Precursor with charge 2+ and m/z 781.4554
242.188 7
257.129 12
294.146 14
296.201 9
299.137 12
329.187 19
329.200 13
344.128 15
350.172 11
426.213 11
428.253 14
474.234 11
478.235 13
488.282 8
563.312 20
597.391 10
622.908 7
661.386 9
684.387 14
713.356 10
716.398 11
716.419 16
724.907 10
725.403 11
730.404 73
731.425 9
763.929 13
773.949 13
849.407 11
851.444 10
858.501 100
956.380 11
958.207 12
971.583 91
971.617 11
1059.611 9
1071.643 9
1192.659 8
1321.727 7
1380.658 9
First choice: LQSYVLKEILEAR
Confidence: 99%
Modifications: none | Intensity explained: 48% | Organism: Chlamydomonas reinhardtii | Residues whose order the peaks leave open: Q2-V5, E8-I9, L10-R13
Interpreted peaks: 350.172: int SYV; 474.234: b4-H2O; 488.282: y4; 716.398: y12-NH3++; 724.907: y12++; 725.403: y12++ isotope; 730.404: y6; 858.501: y7; 971.583: y8

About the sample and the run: Species: Chlamydomonas reinhardtii. Experimental condition: material: purified mitochondria; extract: immunoprecipitation eluate. Digest: trypsin. Which instrument? Q Exactive.